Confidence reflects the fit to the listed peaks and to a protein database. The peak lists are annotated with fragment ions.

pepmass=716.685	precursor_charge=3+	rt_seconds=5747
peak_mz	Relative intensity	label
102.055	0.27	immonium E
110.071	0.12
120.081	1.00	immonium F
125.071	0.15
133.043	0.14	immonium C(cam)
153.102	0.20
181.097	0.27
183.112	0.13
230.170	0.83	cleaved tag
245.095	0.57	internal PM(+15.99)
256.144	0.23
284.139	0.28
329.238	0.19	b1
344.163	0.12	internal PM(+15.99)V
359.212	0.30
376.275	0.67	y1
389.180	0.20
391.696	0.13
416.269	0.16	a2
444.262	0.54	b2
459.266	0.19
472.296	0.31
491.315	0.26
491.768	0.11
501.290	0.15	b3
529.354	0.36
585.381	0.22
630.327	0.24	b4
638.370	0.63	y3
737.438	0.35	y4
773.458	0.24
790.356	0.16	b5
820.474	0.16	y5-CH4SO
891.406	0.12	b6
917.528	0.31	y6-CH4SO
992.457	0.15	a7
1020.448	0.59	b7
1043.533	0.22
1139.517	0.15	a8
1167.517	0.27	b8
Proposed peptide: (+229.16)-VN(+0.98)GEC(+57.02)TEFPM(+15.99)VFDK(+229.16) (probable) or (+229.16)-VN(+0.98)GEC(+57.02)TEFP(+15.99)MVFDK(+229.16) (unlikely)
The peaks do not settle the modification site.
Formula: C89[13C]8H148N18[15N]2O30S2 | Share of listed intensity explained: 66% | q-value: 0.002 | Source protein: Major allergen Equ c 1 (Q95182) | Location: 79-92 | Protein's organism: Equus caballus | Observed mass: 2147.033 Da | Order not fixed by the main ion series: P9-M10, F12-D13

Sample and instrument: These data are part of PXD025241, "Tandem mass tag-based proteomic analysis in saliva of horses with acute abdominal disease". This sample is of Equus caballus origin. The sample: material: saliva; mixed conditions: acute abdominal disease and healthy horses with pooled internal standard. The protease used was trypsin. What were the spectra measured on? Q Exactive Plus.